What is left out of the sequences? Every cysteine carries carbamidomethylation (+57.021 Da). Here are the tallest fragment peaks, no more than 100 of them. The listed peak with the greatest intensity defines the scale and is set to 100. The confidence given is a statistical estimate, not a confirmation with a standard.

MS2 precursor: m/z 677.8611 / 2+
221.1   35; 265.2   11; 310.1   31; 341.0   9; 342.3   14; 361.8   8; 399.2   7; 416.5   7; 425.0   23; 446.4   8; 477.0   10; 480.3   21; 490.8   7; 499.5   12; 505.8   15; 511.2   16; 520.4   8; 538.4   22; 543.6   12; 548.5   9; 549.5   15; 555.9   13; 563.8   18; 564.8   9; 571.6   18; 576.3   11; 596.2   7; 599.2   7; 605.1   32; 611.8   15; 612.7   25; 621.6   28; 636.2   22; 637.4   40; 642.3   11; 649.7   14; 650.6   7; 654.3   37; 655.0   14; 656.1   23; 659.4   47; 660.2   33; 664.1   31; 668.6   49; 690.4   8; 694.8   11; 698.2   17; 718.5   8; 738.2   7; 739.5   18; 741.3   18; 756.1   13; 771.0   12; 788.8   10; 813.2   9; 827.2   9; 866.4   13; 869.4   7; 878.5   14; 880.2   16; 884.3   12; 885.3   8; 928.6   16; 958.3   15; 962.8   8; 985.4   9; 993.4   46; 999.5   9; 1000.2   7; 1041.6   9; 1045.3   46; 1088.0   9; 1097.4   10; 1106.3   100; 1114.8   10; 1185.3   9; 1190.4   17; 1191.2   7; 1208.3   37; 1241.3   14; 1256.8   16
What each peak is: 221.1 a2, 310.1 y2, 477.0 b4, 538.4 y4, 605.1 b5, 637.4 y5, 668.6 precursor-H2O++, 718.5 b6, 878.5 y7, 993.4 y8, 1045.3 b9, 1106.3 y9, 1190.4 b10-H2O, 1191.2 b10-H2O isotope, 1208.3 b10
Rank 1: TFLDQLVEVYK
ID confidence: 0.99
Modifications: none
Calculated mass: 1353.7180 Da
Mass error: -7.6 ppm
Intensity explained: 35%
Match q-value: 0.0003
Neutral mass: 1353.708 Da
Order not shown by the fragments: T1-F2, E8-V9

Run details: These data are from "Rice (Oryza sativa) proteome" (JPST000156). Sample: Oryza sativa. Sample details: material: undifferentiated cultured cells; extract: tryptic digest; fraction: IEF fraction 1. Digestion protease: trypsin. Instrument: LTQ Orbitrap. Expect fragment mass errors of up to 0.5 m/z.